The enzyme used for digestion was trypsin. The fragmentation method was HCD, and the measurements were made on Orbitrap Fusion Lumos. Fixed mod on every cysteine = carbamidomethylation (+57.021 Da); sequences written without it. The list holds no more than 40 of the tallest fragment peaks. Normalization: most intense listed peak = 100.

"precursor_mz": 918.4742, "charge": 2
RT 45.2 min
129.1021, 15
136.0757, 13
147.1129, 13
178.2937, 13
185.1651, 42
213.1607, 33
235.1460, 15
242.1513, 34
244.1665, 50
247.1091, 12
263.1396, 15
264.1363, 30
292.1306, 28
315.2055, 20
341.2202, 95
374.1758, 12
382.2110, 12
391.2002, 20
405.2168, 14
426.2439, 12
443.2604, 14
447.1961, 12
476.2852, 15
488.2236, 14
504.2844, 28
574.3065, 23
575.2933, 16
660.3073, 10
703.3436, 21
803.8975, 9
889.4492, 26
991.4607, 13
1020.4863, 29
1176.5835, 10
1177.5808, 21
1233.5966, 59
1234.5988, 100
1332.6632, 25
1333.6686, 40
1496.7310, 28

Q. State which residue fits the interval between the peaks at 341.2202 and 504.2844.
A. With a residue mass of 163.0633, tyrosine (Y) matches the gap of 163.0642.

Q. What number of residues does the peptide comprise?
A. Its length is 17 residues.

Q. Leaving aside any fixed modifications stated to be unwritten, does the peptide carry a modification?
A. The answer is no.

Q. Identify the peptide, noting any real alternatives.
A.
* VLQYVGGVMSVEMQAPK, firm

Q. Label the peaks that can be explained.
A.
y1 147.1129
y2 244.1665
y3 315.2055
y4 443.2604
y5 574.3065
y6 703.3436
y8 889.4492
y9 1020.4863
y11 1176.5835
y12 1233.5966
y13 1332.6632
b2 213.1607
b3 341.2202
b4 504.2844
y1-18 129.1021
y15-17(2+) 803.8975
a2 185.1651
a4 476.2852
YV-28 internal 235.1460
LQ internal 242.1513
YV internal 263.1396
QY-28 internal 264.1363
QY internal 292.1306
QYV internal 391.2002
LQY internal 405.2168
MSVE internal 447.1961
Y immonium 136.0757
y13 isotope 1333.6686